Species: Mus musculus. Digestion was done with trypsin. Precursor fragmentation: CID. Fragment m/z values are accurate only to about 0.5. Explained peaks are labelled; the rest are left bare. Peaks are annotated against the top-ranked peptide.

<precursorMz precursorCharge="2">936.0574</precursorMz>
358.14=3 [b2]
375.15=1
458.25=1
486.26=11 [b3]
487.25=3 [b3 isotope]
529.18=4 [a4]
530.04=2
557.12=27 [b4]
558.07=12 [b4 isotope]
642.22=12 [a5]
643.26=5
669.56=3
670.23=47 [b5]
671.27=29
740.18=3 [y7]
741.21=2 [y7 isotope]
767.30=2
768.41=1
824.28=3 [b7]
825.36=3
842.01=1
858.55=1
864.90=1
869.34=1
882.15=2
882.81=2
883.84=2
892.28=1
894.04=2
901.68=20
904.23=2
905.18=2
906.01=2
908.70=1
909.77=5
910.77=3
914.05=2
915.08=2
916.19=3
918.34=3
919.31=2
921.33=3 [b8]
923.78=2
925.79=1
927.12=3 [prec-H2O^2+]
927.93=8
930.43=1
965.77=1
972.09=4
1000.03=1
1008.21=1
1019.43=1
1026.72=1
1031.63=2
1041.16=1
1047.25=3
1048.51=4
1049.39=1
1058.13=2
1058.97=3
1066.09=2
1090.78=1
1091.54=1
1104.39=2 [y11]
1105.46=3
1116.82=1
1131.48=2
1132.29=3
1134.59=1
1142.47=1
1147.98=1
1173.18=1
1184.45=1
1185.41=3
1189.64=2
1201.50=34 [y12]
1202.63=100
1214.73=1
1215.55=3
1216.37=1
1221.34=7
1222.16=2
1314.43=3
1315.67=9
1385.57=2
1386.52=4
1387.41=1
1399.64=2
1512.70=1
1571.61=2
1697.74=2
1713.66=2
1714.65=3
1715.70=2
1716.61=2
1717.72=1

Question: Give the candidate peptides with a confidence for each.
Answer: [TMT6plex]-AGQAIPGPPLGPILGQR
Estimated probability: 99%
Not ruled out: n/a

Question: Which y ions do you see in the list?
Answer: y7, y11 and y12.

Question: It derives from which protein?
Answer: Large ribosomal subunit protein uL11m (Mrpl11, Q9CQF0), residues 26 to 42.

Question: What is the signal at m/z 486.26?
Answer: The peak at m/z 486.26 belongs to b3, i.e. the first 3 residues (AGQ), charge 1+.